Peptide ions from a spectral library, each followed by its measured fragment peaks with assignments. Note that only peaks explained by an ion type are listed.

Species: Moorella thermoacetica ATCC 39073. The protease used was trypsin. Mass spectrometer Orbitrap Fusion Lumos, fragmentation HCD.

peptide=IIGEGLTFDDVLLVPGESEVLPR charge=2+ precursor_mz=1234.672
175.119 [16] "y1"
187.071 [14] "int GE"
199.181 [40] "a2"
227.176 [28] "b2"
244.093 [35] "int GEG"
254.150 [12] "int VPG"
255.146 [16] "y2-NH3"
272.172 [75] "y2"
284.125 [15] "int PGE"
284.197 [23] "b3"
300.157 [19] "int IGE"
328.186 [10] "int DVL"
357.177 [51] "int IGEG"
364.150 [11] "int TFD"
378.130 [12] "int FDD"
385.255 [35] "y3"
442.267 [43] "a5"
452.251 [17] "b5-H2O"
470.262 [42] "b5"
479.177 [17] "int TFDD"
484.325 [49] "y4"
500.199 [24] "int PGESE"
555.352 [24] "a6"
583.348 [15] "b6"
599.267 [34] "int PGESEV"
613.374 [11] "y5"
666.385 [17] "b7-H2O"
700.398 [84] "y6"
886.463 [30] "y8"
965.508 [17] "y9-H2O"
966.496 [27] "y9-NH3"
983.517 [1000] "y9"
1061.517 [19] "b10"
1064.582 [12] "y10-H2O"
1082.586 [248] "y10"
1142.575 [26] "b11-H2O"
1160.585 [29] "b11"
1195.670 [181] "y11"
1255.661 [10] "b12-H2O"
1273.679 [10] "b12"
1308.755 [168] "y12"
1407.821 [63] "y13"
1522.852 [58] "y14"
1637.878 [66] "y15"
1784.953 [59] "y16"
1886.004 [51] "y17"
Match confidence: confident

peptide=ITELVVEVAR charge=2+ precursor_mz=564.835
175.119 [256] "y1"
187.144 [1000] "a2"
197.129 [418] "b2-H2O"
215.139 [406] "b2"
312.228 [261] "int LVV"
326.170 [341] "b3-H2O"
344.182 [232] "b3"
345.224 [140] "y3"
399.224 [173] "int VEVA"
474.271 [214] "y4"
555.328 [235] "y5-H2O"
573.336 [799] "y5"
672.405 [948] "y6"
785.490 [507] "y7"
914.532 [904] "y8"
1015.577 [490] "y9"
Match confidence: confident

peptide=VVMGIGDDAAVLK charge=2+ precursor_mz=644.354
129.103 [51] "y1-H2O"
130.087 [22] "y1-NH3"
143.118 [67] "int GI-CO"
147.113 [68] "y1"
171.115 [36] "int GI"
171.149 [857] "a2"
189.069 [118] "int MG"
199.144 [570] "b2"
242.150 [20] "int AAV"
258.107 [27] "int DAA"
260.197 [127] "y2"
288.138 [93] "int VMG"
302.153 [96] "int MGI"
330.185 [32] "b3"
357.177 [48] "int DAAV"
359.120 [17] "int GDDA"
359.266 [97] "y3"
373.137 [20] "int DDAA"
401.219 [130] "int VMGI"
430.304 [72] "y4"
451.255 [37] "y9(2+)"
501.341 [145] "y5"
545.287 [50] "y11(2+)"
616.368 [119] "y6"
788.416 [1000] "y8"
901.500 [209] "y9"
958.521 [829] "y10"
1071.549 [22] "y11-H2O"
1089.562 [785] "y11"
Match confidence: confident

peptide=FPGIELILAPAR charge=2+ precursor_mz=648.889
120.081 [378] "Imm-F"
143.118 [92] "int GI-CO"
155.082 [219] "int PG"
171.113 [55] "int GI"
175.119 [292] "y1"
215.139 [50] "int IE-CO"
217.134 [302] "a2"
243.134 [49] "int IE"
245.129 [245] "b2"
268.166 [209] "int PGI"
300.156 [72] "int GIE"
302.149 [254] "b3"
326.183 [109] "y3-NH3"
343.209 [233] "y3"
387.237 [234] "a4"
397.209 [312] "int PGIE"
414.246 [351] "y4"
415.232 [92] "b4"
510.294 [215] "int PGIEL"
527.330 [683] "y5"
544.277 [92] "b5"
575.354 [450] "y11(2+)"
623.382 [114] "y6-NH3"
640.415 [580] "y6"
753.500 [586] "y7"
770.444 [51] "b7"
864.536 [47] "y8-H2O"
882.542 [1000] "y8"
995.636 [180] "y9"
1052.648 [909] "y10"
Match confidence: confident

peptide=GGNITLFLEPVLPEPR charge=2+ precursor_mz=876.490
120.081 [42] "Imm-F"
169.134 [34] "int PV-CO"
175.119 [60] "y1"
183.150 [95] "int LP-CO"
187.144 [24] "int IT-CO"
197.129 [56] "int PV"
200.139 [28] "int NI-CO"
211.144 [57] "int LP"
215.139 [61] "int IT"
227.103 [21] "int EP"
228.135 [25] "int NI"
229.094 [167] "b3"
233.164 [28] "int LF-CO"
243.134 [22] "int LE"
255.146 [77] "y2-NH3"
261.160 [32] "int LF"
272.172 [309] "y2"
310.213 [55] "int PVL"
314.182 [91] "a4"
342.178 [71] "b4"
362.208 [34] "int TLF"
415.231 [23] "a5"
425.212 [84] "b5-H2O"
443.225 [79] "b5"
481.240 [62] "y4-NH3"
498.268 [194] "y4"
538.299 [84] "b6-H2O"
539.285 [46] "b6-NH3"
556.313 [56] "b6"
594.329 [18] "y5-NH3"
611.353 [69] "y5"
685.368 [48] "b7-H2O"
686.355 [51] "b7-NH3"
703.381 [41] "b7"
710.415 [21] "y6"
790.453 [28] "y7-NH3"
798.448 [17] "b8-H2O"
799.436 [19] "b8-NH3"
807.473 [1000] "y7"
918.504 [62] "y8-H2O"
936.516 [404] "y8"
945.500 [18] "b9"
1049.600 [474] "y9"
1196.669 [708] "y10"
1309.753 [318] "y11"
1410.801 [358] "y12"
Match confidence: confident